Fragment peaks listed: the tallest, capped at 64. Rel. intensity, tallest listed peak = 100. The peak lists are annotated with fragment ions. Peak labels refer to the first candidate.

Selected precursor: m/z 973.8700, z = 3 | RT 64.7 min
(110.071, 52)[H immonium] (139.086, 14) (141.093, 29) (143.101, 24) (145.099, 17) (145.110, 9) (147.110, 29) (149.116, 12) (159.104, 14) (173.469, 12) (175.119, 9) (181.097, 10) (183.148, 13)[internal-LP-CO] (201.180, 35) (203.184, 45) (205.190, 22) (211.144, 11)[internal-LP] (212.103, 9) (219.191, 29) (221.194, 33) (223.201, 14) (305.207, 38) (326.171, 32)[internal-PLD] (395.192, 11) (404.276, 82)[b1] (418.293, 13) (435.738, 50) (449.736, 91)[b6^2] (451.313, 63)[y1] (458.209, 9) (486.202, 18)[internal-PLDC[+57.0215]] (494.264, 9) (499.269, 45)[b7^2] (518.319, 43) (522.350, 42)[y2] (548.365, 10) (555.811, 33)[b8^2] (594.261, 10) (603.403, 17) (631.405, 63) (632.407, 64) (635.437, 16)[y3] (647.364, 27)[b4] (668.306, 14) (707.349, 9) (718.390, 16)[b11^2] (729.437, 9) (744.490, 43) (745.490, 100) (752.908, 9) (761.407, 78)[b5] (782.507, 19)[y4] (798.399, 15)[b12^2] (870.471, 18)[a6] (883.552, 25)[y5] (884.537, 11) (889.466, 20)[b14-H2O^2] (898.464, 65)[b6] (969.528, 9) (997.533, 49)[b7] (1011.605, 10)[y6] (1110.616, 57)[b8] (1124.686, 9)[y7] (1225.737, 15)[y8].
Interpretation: [+304.2054]-VGADNHVLPLDC[+57.0215]VTLQTFLAK[+304.2054], probability 99%
Error: -9.2 ppm | Matched intensity: 50% | Backbone bonds with an ion: 16 of 20 | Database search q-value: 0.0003 | Precursor neutral mass: 2918.588 Da | Residues the ladder does not order: G2-D4, P9-D11

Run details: Organism(s): Sus scrofa domesticus. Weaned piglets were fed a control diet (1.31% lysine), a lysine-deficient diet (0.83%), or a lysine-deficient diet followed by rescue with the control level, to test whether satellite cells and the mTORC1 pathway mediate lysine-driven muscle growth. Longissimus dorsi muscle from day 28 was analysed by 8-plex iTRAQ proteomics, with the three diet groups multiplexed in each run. The sample: run type: fraction series; strain: Duroc x Landrace x Large White crossbred; material: longissimus dorsi skeletal muscle; multiplexed diets: control (1.31% lysine), lysine deficiency (0.83% lysine), lysine rescue, pooled reference; fraction: 8. enzyme=trypsin. Run on Orbitrap Fusion, fragmented with HCD.